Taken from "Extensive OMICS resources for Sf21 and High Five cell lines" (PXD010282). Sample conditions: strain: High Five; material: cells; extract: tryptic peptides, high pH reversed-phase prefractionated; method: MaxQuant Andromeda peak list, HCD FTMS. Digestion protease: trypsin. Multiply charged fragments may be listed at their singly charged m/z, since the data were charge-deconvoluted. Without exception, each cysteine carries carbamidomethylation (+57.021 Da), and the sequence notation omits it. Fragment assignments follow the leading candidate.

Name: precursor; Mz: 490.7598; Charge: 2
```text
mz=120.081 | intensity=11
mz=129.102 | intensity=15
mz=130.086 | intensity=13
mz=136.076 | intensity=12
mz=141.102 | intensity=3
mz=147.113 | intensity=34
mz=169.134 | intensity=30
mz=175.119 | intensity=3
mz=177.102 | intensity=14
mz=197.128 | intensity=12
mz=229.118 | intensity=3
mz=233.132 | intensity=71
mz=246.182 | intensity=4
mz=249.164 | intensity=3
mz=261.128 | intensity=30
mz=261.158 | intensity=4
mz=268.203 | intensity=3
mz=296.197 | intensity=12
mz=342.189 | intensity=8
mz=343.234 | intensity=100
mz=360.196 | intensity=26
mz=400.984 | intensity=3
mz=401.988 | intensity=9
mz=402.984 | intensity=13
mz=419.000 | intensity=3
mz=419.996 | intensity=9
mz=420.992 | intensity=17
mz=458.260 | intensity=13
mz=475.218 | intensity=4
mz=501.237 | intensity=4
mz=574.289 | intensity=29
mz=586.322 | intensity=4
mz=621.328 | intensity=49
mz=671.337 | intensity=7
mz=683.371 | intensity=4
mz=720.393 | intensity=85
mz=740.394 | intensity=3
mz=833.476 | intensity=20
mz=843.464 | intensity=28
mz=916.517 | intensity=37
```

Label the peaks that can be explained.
[(147.11, "y1"), (246.18, "y2"), (343.23, "y3"), (458.26, "y4"), (621.33, "y5"), (720.39, "y6"), (833.48, "y7"), (261.13, "b2"), (360.20, "b3"), (129.10, "y1-18"), (130.09, "y1-17"), (197.13, "b2-64"), (296.20, "b3-64"), (342.19, "b3-18"), (574.29, "b5-64"), (671.34, "b6-64"), (233.13, "a2"), (475.22, "internal VYDP"), (136.08, "immonium Y")]

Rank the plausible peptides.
{"M(ox)LVYDPVK": "99%"}

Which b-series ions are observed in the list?
b2 and b3.

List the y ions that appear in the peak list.
y1, y2, y3, y4, y5, y6 and y7.

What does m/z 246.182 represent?
m/z 246.182: y2, the last 2 residues (VK), charge 1+.

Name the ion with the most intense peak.
That peak, m/z 343.234, is y3: the last 3 residues (PVK), charge 1+.